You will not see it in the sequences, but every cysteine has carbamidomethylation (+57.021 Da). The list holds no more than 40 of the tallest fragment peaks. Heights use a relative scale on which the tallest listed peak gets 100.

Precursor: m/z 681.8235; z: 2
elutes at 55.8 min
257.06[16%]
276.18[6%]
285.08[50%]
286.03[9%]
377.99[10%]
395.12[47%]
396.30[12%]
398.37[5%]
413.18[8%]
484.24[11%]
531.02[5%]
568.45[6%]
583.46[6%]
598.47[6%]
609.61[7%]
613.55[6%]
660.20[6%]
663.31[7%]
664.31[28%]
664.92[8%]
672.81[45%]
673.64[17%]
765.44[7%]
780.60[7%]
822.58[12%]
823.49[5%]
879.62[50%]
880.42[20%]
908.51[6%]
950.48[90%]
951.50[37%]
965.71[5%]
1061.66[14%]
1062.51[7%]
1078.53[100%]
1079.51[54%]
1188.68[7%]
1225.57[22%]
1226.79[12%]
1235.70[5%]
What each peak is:
* 765.44 = y7
* 822.58 = y8 +G
* 879.62 = y9 +G
* 950.48 = y10 +A
* 1078.53 = y11 +Q
* 1225.57 = y12 +F
* 613.55 = y12 2+
* 285.08 = b2 +HF
* 413.18 = b3 +Q
* 484.24 = b4 +A
* 598.47 = b6 +GG
* 1188.68 = b12
* 395.12 = b3-H2O
* 257.06 = a2
* 672.81 = precursor-H2O 2+
* 396.30 = b3-H2O isotope
* 823.49 = y8 isotope
* 880.42 = y9 isotope
* 951.50 = y10 isotope
* 1079.51 = y11 isotope
Peptide: HFQAGGSGMAMLR - 0.99
PTMs: none; Elemental formula: C57H91N19O16S2; Error: -0.6 ppm; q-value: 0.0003; Order not shown by the fragments: S7-L12

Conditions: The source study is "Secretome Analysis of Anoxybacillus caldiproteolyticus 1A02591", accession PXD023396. The sample was obtained from Thermaerobacillus caldiproteolyticus. Recorded for this sample: strain: 1A02591; material: culture supernatant (secretome); medium: casein medium (0.3% casein, 0.2% yeast extract, artificial seawater, pH 7.5); time: 12 h growth at 55°C; extract: TCA/acetone precipitated proteins, trypsin digest; genome: JAEILW000000000. The proteins underwent trypsin digestion. Recorded with CID fragmentation (instrument: LTQ Orbitrap Elite). The fragment scans are low resolution (about ±0.5 m/z).